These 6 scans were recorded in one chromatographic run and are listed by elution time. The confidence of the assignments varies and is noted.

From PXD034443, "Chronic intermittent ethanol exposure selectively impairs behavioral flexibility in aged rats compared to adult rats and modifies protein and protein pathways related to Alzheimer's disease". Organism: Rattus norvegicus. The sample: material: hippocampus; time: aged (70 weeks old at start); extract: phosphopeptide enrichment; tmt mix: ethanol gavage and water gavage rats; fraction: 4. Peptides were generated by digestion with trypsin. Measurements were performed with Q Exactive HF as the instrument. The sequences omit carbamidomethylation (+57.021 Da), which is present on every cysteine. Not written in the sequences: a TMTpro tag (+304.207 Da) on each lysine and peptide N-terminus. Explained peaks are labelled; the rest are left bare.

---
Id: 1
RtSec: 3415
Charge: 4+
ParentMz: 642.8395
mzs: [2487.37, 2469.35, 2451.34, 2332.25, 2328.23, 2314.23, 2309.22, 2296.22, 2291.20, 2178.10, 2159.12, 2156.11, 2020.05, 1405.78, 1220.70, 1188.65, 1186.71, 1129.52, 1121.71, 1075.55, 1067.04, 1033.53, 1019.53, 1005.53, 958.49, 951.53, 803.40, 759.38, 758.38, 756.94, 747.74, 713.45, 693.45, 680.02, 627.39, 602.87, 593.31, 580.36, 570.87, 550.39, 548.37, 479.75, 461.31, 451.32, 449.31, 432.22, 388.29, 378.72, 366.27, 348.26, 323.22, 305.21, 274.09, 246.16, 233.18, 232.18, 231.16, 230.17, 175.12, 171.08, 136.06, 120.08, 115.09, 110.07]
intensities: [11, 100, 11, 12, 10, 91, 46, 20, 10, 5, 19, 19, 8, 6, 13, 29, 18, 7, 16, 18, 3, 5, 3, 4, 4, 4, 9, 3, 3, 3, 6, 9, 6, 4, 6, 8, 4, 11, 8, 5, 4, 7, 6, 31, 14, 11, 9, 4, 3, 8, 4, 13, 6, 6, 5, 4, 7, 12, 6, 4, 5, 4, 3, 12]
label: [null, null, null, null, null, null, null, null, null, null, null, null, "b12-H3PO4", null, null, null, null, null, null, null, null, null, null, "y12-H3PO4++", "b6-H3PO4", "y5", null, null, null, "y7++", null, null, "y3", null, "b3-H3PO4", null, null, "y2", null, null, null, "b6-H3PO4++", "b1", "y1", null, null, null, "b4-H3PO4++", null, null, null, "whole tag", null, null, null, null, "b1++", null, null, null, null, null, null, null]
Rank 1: RPS[Phospho]ESDKEEELEK (fairly confident, 85%)
Mods: phosphorylation on S3
Monoisotopic mass: 2567.3302 Da
Share of listed intensity explained: 15%
Bonds covered: 6 of 12
From protein: A-kinase anchor protein 12 (Akap12, Q5QD51)
Taxon: Rattus norvegicus
Stretches of unproven order: P2-D6, K7-E8

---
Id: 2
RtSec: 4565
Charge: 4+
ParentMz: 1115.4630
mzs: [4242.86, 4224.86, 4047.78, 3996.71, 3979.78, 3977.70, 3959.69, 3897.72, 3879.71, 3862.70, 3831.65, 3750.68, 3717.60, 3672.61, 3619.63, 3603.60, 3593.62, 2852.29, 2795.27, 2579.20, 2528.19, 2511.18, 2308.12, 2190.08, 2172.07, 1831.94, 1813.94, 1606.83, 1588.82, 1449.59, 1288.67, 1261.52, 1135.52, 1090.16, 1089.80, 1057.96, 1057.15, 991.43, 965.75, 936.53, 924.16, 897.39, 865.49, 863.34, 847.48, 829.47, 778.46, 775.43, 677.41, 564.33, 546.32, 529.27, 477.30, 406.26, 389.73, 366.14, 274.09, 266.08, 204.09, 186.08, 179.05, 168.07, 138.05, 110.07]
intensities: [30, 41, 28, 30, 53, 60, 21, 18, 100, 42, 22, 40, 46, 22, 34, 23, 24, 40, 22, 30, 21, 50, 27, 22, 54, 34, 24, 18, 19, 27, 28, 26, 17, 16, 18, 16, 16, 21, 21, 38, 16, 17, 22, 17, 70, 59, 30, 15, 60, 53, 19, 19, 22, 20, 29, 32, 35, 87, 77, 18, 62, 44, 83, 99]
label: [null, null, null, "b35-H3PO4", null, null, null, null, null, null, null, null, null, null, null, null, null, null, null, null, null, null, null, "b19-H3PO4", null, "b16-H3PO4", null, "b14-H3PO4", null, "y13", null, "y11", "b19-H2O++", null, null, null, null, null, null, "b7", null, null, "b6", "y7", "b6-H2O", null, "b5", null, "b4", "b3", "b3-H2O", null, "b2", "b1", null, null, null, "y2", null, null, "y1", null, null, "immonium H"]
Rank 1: TASLTSAS[Phospho]SVDGSRPQPCTHS[Phospho]DSSEGMGQVNHTMEVSC (doubtful, 15%) / TASLTSASS[Phospho]VDGSRPQPCTHS[Phospho]DSSEGMGQVNHTMEVSC (doubtful, 15%) / TASLTSAS[Phospho]SVDGSRPQPCTHSDS[Phospho]SEGMGQVNHTMEVSC (doubtful, 10%) / TASLTSASS[Phospho]VDGSRPQPCTHSDS[Phospho]SEGMGQVNHTMEVSC (doubtful, 10%)
Localization is not certain.

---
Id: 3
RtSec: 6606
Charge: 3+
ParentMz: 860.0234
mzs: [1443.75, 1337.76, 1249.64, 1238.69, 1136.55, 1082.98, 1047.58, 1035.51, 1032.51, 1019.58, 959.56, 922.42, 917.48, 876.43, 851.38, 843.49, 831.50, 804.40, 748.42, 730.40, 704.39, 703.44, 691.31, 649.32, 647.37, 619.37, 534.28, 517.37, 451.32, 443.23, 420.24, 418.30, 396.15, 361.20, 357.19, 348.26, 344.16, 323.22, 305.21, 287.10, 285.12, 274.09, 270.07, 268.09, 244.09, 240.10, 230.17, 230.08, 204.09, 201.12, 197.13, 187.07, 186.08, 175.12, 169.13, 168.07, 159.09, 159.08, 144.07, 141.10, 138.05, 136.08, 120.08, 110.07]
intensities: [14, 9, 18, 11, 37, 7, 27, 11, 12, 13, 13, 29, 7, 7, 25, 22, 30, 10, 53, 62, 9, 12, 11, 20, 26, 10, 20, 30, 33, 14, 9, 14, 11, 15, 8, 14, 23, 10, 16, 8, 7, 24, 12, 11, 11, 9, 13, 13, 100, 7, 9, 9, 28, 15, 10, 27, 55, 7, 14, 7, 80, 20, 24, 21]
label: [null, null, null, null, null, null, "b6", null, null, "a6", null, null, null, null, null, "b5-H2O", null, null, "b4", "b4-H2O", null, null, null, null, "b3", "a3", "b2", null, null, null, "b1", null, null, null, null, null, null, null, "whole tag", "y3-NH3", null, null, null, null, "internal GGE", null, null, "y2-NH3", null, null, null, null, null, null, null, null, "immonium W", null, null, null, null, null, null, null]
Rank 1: DNLTLWTS[Phospho]DQQDDDGGEGNN (tentative, 55%) / DNLTLWT[Phospho]SDQQDDDGGEGNN (doubtful, 35%)
Localization is not certain.
From protein: 14-3-3 protein gamma (Ywhag, P61983)
Taxon: Rattus norvegicus

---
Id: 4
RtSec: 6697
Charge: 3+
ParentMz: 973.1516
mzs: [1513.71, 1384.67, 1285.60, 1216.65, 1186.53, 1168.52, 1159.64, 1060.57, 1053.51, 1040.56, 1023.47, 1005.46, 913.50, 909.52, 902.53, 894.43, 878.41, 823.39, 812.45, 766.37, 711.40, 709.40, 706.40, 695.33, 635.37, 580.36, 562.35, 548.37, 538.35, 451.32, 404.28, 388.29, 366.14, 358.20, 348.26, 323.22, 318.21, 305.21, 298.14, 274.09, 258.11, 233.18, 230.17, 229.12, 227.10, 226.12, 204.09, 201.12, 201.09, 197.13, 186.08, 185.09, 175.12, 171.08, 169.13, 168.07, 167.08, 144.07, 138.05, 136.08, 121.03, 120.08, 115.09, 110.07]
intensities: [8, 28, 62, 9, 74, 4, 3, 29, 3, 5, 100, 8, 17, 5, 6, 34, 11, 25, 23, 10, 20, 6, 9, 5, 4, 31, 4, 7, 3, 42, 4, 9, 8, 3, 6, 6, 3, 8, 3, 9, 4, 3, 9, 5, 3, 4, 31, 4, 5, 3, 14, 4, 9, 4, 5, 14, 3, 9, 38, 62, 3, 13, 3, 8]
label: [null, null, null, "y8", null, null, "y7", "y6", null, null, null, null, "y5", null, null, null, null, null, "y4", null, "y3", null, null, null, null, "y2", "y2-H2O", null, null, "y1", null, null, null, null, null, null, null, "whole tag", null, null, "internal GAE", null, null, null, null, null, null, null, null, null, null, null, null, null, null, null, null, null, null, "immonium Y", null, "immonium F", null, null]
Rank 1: WGDAGAEYVMESTGVFTTMEK (fairly confident, 90%)
Mods: only the fixed ones
Monoisotopic mass: 2916.4171 Da
Share of listed intensity explained: 29%
Bonds covered: 8 of 20
From protein: Glyceraldehyde-3-phosphate dehydrogenase (Gapdh, E9PTV9)
Taxon: Rattus norvegicus
Stretches of unproven order: W1-T13

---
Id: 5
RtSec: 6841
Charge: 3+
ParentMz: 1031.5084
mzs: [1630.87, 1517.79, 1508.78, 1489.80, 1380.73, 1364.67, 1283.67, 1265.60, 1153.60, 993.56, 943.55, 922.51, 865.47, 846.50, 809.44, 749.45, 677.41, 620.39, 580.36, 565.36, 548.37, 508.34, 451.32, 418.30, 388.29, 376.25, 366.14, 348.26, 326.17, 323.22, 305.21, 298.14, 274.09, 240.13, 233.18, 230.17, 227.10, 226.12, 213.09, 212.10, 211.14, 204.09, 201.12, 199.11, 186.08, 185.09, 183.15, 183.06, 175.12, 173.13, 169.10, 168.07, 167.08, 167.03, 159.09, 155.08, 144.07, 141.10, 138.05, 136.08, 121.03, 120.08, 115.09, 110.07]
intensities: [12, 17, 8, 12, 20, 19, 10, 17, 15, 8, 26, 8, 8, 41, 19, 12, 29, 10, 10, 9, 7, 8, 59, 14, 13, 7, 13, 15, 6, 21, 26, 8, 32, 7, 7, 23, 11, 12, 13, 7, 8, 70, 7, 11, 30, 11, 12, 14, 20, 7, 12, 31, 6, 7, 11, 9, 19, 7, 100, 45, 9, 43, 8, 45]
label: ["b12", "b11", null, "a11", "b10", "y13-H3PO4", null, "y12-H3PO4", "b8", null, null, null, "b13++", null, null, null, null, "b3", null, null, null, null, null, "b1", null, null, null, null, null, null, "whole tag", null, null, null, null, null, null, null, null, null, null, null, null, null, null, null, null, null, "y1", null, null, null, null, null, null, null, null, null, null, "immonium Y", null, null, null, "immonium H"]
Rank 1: LTTPTYGDLNHLVSATMS[Phospho]GVTTCLR (tentative, 40%) / LTTPTYGDLNHLVSAT[Phospho]MSGVTTCLR (doubtful, 25%) / LTTPTYGDLNHLVS[Phospho]ATMSGVTTCLR (doubtful, 15%) / LTTPTYGDLNHLVSATMSGVT[Phospho]TCLR (doubtful, 5%)
Localization is not certain.

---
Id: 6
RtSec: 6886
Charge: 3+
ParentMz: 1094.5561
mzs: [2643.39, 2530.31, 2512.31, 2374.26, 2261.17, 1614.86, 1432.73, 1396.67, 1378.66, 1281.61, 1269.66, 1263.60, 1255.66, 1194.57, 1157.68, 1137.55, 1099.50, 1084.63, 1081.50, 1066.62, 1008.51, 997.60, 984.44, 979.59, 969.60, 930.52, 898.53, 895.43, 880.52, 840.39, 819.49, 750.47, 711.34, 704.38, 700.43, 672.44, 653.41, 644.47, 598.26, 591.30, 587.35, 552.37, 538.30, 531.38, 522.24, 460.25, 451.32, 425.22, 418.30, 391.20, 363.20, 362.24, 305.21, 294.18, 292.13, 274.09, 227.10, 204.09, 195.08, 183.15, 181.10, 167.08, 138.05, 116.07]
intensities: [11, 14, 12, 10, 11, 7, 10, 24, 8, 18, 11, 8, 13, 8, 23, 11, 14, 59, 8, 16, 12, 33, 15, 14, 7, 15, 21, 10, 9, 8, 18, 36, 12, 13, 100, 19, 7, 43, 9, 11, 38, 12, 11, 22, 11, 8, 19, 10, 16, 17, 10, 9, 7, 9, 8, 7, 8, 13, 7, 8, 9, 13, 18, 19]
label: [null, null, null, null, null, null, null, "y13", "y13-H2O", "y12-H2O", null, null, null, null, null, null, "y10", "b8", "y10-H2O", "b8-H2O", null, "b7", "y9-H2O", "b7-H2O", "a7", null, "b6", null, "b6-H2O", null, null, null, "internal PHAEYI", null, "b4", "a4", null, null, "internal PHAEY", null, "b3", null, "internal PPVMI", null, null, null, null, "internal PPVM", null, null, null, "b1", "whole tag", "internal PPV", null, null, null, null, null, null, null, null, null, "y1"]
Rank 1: GPQLPTVSPS[Phospho]PPVMIPTVPHAEYIEGSP (fairly confident, 90%)
Mods: phosphorylation on S10
Monoisotopic mass: 3280.6416 Da
Share of listed intensity explained: 48%
Bonds covered: 9 of 27
From protein: Microtubule-associated protein 6 (Map6, Q63560)
Taxon: Rattus norvegicus
Stretches of unproven order: P2-Q3, P5-T6, P9-I15, P16-V18, P19-S27